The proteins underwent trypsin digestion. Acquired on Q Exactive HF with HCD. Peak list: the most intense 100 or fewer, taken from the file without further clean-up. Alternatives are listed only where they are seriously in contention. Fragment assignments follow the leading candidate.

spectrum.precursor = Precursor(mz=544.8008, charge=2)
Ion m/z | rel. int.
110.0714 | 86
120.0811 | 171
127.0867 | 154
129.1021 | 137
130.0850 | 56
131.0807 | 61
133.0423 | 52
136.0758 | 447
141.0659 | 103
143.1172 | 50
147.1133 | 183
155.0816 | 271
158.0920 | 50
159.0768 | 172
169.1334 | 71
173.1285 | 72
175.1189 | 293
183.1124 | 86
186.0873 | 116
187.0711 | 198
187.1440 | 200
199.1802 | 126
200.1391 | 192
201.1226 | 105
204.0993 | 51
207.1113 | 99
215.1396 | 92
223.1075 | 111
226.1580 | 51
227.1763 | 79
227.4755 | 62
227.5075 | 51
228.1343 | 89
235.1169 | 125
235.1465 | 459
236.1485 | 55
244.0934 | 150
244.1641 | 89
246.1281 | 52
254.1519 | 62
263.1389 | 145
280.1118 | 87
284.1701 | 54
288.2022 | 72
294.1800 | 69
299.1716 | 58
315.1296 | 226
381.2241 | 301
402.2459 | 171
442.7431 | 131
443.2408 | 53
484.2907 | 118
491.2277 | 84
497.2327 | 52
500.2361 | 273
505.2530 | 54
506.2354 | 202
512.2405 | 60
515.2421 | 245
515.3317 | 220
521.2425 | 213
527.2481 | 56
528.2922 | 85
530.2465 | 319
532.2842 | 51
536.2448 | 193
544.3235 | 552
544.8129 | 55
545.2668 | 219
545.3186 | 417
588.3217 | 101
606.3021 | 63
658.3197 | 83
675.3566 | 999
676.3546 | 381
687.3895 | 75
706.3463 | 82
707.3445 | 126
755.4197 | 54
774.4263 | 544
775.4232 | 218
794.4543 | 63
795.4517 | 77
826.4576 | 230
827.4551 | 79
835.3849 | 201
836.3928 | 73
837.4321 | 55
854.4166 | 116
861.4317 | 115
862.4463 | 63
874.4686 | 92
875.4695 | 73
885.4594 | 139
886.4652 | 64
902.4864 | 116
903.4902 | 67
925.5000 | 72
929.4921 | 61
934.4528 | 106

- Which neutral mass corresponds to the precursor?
  1087.587 Da = 2 × (m/z − 1.00728).

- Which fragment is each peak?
  147.1133 y1 +K, 284.1701 y2 +H, 381.2241 y3 +P, 528.2922 y4 +F, 755.4197 y6 +NI, 826.4576 y7 +A, 263.1389 b2 +YV, 129.1021 y1-H2O, 130.0850 y1-NH3, 235.1465 a2, 110.0714 imm(H), 120.0811 imm(F), 136.0758 imm(Y), 236.1485 a2+i, 827.4551 y7+i

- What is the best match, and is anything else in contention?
  * YVANIFPHK (confidence 99%)
Another precursor seems to contribute: ADQVC(cam)INLR (2+), giving 175.1189 y1, 187.0711 b2, 288.2022 y2, 315.1296 b3, 402.2459 y3, 515.3317 y4, 675.3566 y5, 774.4263 y6, 902.4864 y7